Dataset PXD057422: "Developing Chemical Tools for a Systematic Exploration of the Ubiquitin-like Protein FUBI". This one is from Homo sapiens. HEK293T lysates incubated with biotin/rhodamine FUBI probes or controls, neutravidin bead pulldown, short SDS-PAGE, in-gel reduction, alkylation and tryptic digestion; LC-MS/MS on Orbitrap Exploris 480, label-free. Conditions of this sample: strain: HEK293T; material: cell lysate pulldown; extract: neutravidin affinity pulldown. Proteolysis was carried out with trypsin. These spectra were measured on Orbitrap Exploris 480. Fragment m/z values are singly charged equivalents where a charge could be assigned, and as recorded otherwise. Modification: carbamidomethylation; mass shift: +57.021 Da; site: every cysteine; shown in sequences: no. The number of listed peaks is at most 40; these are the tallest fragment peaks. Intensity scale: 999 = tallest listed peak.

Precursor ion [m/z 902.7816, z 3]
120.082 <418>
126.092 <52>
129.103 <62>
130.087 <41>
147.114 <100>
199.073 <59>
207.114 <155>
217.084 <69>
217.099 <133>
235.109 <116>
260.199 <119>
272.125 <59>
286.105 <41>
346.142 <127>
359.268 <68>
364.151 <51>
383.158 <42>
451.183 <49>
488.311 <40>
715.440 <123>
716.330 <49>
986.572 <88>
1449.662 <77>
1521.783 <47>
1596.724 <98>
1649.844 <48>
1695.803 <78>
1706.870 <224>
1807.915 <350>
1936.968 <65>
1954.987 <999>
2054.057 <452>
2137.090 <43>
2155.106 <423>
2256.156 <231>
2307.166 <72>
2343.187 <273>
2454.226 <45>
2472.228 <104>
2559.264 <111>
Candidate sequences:
1. FSESTTVFTGQCFIDRNGK(carb)EVLK [fairly confident, 85%]
Modifications: carbamylation on K19 | Formula: C118H184N32O39S | Calculated monoisotopic mass: 2705.3119 Da | Mass error: +4.1 ppm | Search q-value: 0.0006 | Source protein: Avidin (AVD, P02701) | Location: 96-118 | Taxon: Gallus gallus | Stretches of unproven order: C12-D15, R16-K19
Peak annotations: {"120.082": "F immonium", "129.103": "y(1)-H2O", "130.087": "y(1)-NH3", "147.114": "y(1)", "199.073": "internal SE-H2O", "207.114": "a(2)", "217.084": "internal SE", "217.099": "b(2)-H2O", "235.109": "b(2)", "260.199": "y(2)", "346.142": "b(3)-H2O", "359.268": "y(3)", "364.151": "b(3)", "451.183": "b(4)", "488.311": "y(4)", "986.572": "y(8)", "1521.783": "y(12)", "1649.844": "y(13)", "1706.870": "y(14)", "1807.915": "y(15)", "1936.968": "y(16)-H2O", "1954.987": "y(16)", "2054.057": "y(17)", "2137.090": "y(18)-H2O", "2155.106": "y(18)", "2256.156": "y(19)", "2343.187": "y(20)", "2454.226": "y(21)-H2O", "2472.228": "y(21)", "2559.264": "y(22)"}